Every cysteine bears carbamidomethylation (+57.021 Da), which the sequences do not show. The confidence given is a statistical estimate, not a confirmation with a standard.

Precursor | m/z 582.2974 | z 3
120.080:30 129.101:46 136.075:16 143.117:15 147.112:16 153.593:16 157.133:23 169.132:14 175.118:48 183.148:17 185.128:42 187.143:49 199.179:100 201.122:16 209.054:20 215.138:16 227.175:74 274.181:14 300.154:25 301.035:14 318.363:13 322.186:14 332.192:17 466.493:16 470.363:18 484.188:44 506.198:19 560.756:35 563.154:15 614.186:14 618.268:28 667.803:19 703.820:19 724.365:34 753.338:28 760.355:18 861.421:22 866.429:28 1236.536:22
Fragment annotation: 136.075 (imm. Y) | 175.118 (y1) | 199.179 (a2) | 227.175 (b2) | 300.154 (internal EAV) | 560.756 (y10++) | 618.268 (y11++) | 667.803 (y12++) | 724.365 (y6) | 861.421 (y7)
Proposed peptides: {"ILLAVDGSDHSYEAVR": 0.90}
Modified residues: none
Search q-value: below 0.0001
Protein: Putative Universal stress protein (NITMOv2_3831, A0A0K2GGY3)
Protein's organism: Nitrospira moscoviensis
Precursor neutral mass: 1743.870 Da
Order not fixed by the main ion series: L3-A4, G7-D9, S11-V15

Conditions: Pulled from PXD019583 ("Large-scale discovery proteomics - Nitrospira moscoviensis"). The sample was obtained from Nitrospira moscoviensis. The proteins underwent trypsin digestion. Which instrument? Q Exactive.